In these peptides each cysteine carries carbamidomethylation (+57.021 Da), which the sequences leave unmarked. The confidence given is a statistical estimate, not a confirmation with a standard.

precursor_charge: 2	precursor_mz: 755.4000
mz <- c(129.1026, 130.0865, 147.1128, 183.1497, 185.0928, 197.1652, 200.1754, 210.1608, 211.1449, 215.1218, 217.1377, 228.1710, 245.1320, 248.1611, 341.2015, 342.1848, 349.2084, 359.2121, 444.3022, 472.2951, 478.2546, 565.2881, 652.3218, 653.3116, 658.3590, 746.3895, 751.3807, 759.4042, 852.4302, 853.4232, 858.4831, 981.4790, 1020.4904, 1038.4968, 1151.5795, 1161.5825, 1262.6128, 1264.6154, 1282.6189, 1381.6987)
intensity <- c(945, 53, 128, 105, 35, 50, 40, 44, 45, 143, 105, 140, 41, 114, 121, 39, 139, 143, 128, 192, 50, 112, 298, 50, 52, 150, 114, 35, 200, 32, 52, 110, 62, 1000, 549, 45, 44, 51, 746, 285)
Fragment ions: y1 +K = 147.1128 | y2 +T = 248.1611 | y3 +T = 349.2084 | y4 +E = 478.2546 | y5 +S = 565.2881 | y6 +S = 652.3218 | y7 +V = 751.3807 | y8 +T = 852.4302 | y9 +E = 981.4790 | y10 +G = 1038.4968 | y11 +L = 1151.5795 | y12 +M = 1282.6189 | y13 +V = 1381.6987 | b2 +KV = 228.1710 | b3 +M = 359.2121 | b4 +L = 472.2951 | b6 +GE = 658.3590 | b7 +T = 759.4042 | b8 +V = 858.4831 | b11 +SSE = 1161.5825 | y1-H2O = 129.1026 | y1-NH3 = 130.0865 | y10-H2O = 1020.4904 | y12-H2O = 1264.6154 | b2-H2O = 210.1608 | b2-NH3 = 211.1449 | b3-H2O = 341.2015 | b3-NH3 = 342.1848 | a2 = 200.1754 | a4 = 444.3022 | prec-H2O++ = 746.3895 | internal-ML-CO = 217.1377 | internal-ML = 245.1320
Peptide matches:
1. KVMLGETVSSETTK - high
Modifications: none
Precursor mass error: +6.5 ppm
From protein: E3 ubiquitin-protein ligase E3D (UBE3D, Q7Z6J8)
Protein positions: 213-226
Taxon: Homo sapiens

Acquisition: The sample was sourced from Homo sapiens. Tandem mass spectra were obtained by HCD.